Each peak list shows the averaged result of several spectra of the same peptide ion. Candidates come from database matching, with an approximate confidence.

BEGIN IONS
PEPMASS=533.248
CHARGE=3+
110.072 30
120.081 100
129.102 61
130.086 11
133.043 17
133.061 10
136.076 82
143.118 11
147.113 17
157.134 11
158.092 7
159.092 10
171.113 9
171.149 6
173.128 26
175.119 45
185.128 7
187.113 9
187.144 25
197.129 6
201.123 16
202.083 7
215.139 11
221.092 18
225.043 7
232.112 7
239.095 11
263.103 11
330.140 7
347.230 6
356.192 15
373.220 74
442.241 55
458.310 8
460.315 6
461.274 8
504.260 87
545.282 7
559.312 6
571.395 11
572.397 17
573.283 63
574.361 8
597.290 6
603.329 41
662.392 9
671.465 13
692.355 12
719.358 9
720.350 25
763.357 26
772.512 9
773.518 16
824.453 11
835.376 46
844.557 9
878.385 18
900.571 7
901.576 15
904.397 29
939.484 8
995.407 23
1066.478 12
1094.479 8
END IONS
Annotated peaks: y_1+ (175.12) | y_3+ (373.22) | y_3++ (187.11) | y_4+ (504.26) | y_5+ (603.33) | y_6+ (763.36) | y_7+ (878.39) | b_4+ (442.24) | b_5+ (573.28) | b_6+ (720.35) | b_7+ (835.38) | b_8+ (995.41) | b_9+ (1094.48) | y_1-NH3+ (158.09) | y_3-NH3+ (356.19) | a_5+ (545.28) | a_6+ (692.36) | a_9+ (1066.48) | internal GI-CO (143.12) | internal GI (171.11) | internal FD (263.10) | imm F (120.08) | imm C(cam) (133.04)
Potential peptides:
- RGIDMFDC[Carbamidomethyl]VMPTR (prob. 99%)
Share of listed intensity explained: 55%
Protein match: Queuine tRNA-ribosyltransferase (tgt, P0A847)

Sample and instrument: The sample was obtained from Escherichia coli. Peptides were fragmented with HCD.